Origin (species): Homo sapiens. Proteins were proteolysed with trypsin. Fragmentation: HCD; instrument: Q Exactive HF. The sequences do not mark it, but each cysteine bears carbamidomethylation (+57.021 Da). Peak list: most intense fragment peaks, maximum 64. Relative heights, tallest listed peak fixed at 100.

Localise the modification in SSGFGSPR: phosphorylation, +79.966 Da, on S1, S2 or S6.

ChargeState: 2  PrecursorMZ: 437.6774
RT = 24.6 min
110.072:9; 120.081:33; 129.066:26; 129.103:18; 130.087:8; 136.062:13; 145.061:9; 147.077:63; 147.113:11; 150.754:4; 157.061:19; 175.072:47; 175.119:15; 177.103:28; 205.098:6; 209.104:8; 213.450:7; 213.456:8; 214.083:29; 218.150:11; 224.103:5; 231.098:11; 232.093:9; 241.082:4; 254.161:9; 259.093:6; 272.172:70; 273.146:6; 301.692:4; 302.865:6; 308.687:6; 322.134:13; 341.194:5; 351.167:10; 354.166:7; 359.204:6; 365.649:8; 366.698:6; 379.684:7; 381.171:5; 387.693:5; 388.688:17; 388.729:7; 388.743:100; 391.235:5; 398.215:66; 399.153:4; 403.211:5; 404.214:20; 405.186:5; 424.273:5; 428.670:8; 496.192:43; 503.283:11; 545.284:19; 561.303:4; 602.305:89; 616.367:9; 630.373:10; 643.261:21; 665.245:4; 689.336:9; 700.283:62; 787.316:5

There is a fit between b(2) at 175.072, y(4) at 496.192 and y(6) at 700.283 and S6, and none between b(2) at 175.072, y(4) at 496.192 and y(6) at 700.283 and S2. Placement on S6 fits b(2) at 175.072, y(4) at 496.192 and y(6) at 700.283; placement on S1 does not. S6 is the site: SSGFGS(+79.97)PR.

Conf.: 99%
Peaks accounted for:
120.081 → immonium F
145.061 → int. SG
147.077 → a(2)
157.061 → b(2)-H2O
175.072 → b(2)
175.119 → y(1)
177.103 → int. GF-CO
205.098 → int. GF
214.083 → b(3)-H2O
232.093 → b(3)
254.161 → y(2)-H2O
272.172 → y(2)
273.146 → y(5)-H3PO4++
322.134 → y(5)++
341.194 → y(3)-H3PO4
388.688 → precursor-H3PO4++
398.215 → y(4)-H3PO4
428.670 → precursor-H2O++
496.192 → y(4)
545.284 → y(5)-H3PO4
602.305 → y(6)-H3PO4
643.261 → y(5)
689.336 → y(7)-H3PO4
700.283 → y(6)
787.316 → y(7)